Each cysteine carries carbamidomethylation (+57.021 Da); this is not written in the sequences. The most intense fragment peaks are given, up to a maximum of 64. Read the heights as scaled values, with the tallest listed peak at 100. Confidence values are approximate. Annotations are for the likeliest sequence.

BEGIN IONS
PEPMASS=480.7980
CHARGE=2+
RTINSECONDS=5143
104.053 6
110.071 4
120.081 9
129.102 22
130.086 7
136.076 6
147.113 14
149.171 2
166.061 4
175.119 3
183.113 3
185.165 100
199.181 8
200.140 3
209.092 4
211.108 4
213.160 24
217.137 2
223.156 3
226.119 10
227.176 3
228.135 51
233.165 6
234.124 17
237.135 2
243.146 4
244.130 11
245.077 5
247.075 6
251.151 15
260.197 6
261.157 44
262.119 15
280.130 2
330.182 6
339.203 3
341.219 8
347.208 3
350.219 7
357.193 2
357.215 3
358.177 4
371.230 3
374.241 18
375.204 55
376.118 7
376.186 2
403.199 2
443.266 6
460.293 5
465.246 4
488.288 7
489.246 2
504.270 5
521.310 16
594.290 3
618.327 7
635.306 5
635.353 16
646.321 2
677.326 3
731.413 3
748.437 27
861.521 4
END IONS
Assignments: 147.11 -> y(1) +K, 261.16 -> y(2) +N, 374.24 -> y(3) +L, 521.31 -> y(4) +F, 635.35 -> y(5) +N, 748.44 -> y(6) +I, 861.52 -> y(7) +I, 213.16 -> b(2) +VI, 129.10 -> y(1)-18, 130.09 -> y(1)-17, 243.15 -> y(2)-18, 244.13 -> y(2)-17, 357.22 -> y(3)-17, 618.33 -> y(5)-17, 731.41 -> y(6)-17, 185.17 -> a(2), 199.18 -> int(II-28), 200.14 -> int(IN-28), 227.18 -> int(II), 228.14 -> int(IN), 234.12 -> int(NF-28), 262.12 -> int(NF), 341.22 -> int(IIN), 375.20 -> int(INF), 488.29 -> int(IINF), 489.25 -> int(NFLN), 120.08 -> Imm-F
Ranking:
1. VIINFLNK 99%
Mods: none
Precursor error: +1.1 ppm
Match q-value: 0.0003
Stretches of unproven order: none

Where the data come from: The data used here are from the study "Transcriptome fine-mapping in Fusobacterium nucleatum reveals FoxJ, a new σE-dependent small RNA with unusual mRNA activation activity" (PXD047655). Biological source: Fusobacterium nucleatum subsp. nucleatum ATCC 23726. The sample: strain: ATCC 23726; material: cells; genome: NZ_CP028109.1. Digested with trypsin. MS2 spectra: HCD, acquired on Orbitrap Fusion.